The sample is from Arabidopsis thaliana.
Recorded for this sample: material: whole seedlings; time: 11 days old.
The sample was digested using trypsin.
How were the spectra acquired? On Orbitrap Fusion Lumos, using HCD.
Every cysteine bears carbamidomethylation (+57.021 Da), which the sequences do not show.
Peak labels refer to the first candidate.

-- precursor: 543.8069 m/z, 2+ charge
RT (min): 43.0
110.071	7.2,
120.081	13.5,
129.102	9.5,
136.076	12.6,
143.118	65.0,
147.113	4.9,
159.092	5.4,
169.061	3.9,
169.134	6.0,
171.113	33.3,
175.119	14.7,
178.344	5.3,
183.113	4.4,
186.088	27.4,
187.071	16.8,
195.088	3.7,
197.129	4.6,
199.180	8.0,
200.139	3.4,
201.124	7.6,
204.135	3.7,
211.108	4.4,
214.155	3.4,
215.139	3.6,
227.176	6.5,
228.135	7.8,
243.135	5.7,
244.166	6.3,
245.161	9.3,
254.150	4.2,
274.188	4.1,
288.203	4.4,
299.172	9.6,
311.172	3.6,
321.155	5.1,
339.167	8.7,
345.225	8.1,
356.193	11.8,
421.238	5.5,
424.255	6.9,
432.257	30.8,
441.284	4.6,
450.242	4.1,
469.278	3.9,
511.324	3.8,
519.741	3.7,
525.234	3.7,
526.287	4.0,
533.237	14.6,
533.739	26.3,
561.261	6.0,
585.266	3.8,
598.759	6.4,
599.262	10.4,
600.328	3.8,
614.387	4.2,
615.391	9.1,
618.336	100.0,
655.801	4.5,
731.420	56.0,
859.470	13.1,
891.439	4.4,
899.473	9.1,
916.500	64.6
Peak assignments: [(175.119, "y1 +R"), (274.188, "y2 +V"), (345.225, "y3 +A"), (432.257, "y4 +S"), (618.336, "y5 +W"), (731.420, "y6 +I"), (916.500, "y8 +GQ"), (171.113, "b2 +GI"), (228.135, "b3 +G"), (356.193, "b4 +Q"), (469.278, "b5 +I"), (600.328, "y5-H2O"), (421.238, "y7-H2O²⁺"), (899.473, "y8-NH3"), (450.242, "y8-NH3²⁺"), (339.167, "b4-NH3"), (143.118, "a2"), (200.139, "a3"), (441.284, "a5"), (186.088, "GQ internal"), (299.172, "IGQ internal"), (159.092, "immonium W")]
Sequences that fit:
* GIGQIWSAVR | high
Calculated monoisotopic mass: 1085.5982 Da; Bonds covered: 8 of 9; Neutral mass: 1085.599 Da; Order not shown by the fragments: G1-I2